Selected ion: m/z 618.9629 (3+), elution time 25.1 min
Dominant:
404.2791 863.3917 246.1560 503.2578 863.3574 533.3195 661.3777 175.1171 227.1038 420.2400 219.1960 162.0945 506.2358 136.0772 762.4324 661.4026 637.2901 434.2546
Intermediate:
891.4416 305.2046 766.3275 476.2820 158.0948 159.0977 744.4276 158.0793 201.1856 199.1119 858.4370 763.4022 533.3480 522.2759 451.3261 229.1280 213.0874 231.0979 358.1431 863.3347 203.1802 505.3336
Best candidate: (itraq8)-VEQTETPEMMEAR
Match confidence: 0.99
Theoretical neutral mass: 1853.8806 Da | Precursor mass error: -7.4 ppm | Explained intensity: 53% | Protein: DNA mismatch repair protein (MSH6, A0ABI7X665) | Location: 482-494 | Taxon: Felis catus | Measured neutral mass: 1853.867 Da | Order not fixed by the main ion series: E5-T6, M10-E11
Fragment matches: y1 at 175.1171 | y2 at 246.1560 | y4 at 506.2358 | y5 at 637.2901 | y6 at 766.3275 | y7 at 863.3917 | b1 at 404.2791 | b2 at 533.3195 | b3 at 661.3777 | b4 at 762.4324 | y1-NH3 at 158.0948 | y2-NH3 at 229.1280 | b4-H2O at 744.4276 | a2 at 505.3336 | int TE-H2O at 213.0874 | int PE at 227.1038 | int TE at 231.0979 | int PEM at 358.1431

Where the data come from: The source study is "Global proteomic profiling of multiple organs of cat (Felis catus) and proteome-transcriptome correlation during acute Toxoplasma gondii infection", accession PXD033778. Source species: Felis catus. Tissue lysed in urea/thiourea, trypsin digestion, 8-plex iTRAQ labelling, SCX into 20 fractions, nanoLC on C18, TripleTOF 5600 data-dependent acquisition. Sample details: time: 7 days post-infection. Digestion was done with trypsin. MS instrument: TripleTOF 5600.